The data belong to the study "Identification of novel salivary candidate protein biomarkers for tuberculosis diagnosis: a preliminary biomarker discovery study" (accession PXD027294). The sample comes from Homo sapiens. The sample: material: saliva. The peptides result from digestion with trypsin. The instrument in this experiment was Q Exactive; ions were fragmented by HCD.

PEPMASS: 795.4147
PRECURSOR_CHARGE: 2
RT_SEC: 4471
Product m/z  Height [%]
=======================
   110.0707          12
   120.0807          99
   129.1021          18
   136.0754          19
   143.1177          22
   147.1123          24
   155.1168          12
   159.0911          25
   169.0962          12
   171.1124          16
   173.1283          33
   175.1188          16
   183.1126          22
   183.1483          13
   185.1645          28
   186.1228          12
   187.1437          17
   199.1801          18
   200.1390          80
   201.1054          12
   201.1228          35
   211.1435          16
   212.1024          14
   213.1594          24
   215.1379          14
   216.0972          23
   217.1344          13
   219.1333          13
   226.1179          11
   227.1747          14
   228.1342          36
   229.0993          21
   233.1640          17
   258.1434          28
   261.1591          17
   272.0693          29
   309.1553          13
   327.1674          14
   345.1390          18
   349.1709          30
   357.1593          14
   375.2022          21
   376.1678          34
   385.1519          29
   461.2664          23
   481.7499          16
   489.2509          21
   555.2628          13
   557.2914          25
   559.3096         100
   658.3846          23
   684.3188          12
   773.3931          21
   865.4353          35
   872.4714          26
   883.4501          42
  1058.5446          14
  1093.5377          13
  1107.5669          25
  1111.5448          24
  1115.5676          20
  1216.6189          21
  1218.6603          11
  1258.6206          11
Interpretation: IVSQEPAGTPMFLLS - confident, 99%
PTMs: none
Calculated monoisotopic mass: 1588.8171 Da
Precursor mass error: -1.4 ppm
Protein's organism: Homo sapiens
Measured neutral mass: 1588.815 Da
Explained peaks: 219.1333 y2 +LS | 213.1594 b2 +IV | 557.2914 b5 +SQE | 883.4501 b9 | 1111.5448 b11 +PM | 1258.6206 b12 +F | 201.1228 y2-H2O | 1093.5377 b11-H2O | 185.1645 a2 | 226.1179 internal PAG | 327.1674 internal PAGT | 345.1390 internal SQE | 376.1678 internal PMF | 489.2509 internal PMFL | 120.0807 immonium F